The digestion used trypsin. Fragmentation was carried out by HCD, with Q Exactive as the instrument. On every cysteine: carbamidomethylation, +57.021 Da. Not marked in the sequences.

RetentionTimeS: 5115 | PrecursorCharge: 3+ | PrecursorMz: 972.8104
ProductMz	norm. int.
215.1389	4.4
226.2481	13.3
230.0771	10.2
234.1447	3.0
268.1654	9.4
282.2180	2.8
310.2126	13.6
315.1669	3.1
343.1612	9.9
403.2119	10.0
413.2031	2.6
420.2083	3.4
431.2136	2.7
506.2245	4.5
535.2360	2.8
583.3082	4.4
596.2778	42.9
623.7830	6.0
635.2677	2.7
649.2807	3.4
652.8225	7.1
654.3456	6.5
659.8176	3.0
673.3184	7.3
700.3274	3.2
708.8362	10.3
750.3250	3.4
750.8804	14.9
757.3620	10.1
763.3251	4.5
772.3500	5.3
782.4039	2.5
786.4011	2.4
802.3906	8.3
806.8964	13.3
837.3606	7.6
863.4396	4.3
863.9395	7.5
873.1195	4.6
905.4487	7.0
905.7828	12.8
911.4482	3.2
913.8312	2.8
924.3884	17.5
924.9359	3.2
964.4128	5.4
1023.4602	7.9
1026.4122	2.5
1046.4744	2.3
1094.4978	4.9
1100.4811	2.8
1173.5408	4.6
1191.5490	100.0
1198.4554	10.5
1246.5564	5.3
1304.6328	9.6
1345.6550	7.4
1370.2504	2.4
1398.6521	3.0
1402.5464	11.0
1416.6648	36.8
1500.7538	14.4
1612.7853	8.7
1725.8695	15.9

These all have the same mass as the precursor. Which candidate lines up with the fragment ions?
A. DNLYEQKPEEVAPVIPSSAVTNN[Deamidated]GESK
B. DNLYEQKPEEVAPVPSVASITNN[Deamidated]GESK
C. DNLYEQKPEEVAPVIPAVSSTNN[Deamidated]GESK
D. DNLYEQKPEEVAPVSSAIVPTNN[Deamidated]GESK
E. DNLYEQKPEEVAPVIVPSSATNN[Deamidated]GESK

DNLYEQKPEEVAPVIPAVSSTNN[Deamidated]GESK (C).

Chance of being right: 0.98
Peaks accounted for:
  230.0771 b2
  234.1447 y2
  268.1654 internal VAP
  310.2126 internal PVI
  315.1669 a3
  343.1612 b3
  420.2083 y4
  506.2245 b4
  535.2360 y5
  596.2778 y12^2+
  623.7830 b10^2+
  635.2677 b5
  649.2807 y6
  652.8225 y13^2+
  673.3184 b11^2+
  700.3274 b12-17^2+
  708.8362 b12^2+
  750.3250 y7
  750.8804 y15^2+
  757.3620 b13^2+
  763.3251 b6
  786.4011 y16^2+
  806.8964 b14^2+
  837.3606 y8
  863.4396 b15^2+
  863.9395 b15^2+ isotope
  924.3884 y9
  1023.4602 y10
  1094.4978 y11
  1100.4811 b9-17
  1173.5408 y12-18
  1191.5490 y12
  1246.5564 b10
  1304.6328 y13
  1398.6521 b12-18
  1416.6648 b12
  1500.7538 y15
  1612.7853 b14
  1725.8695 b15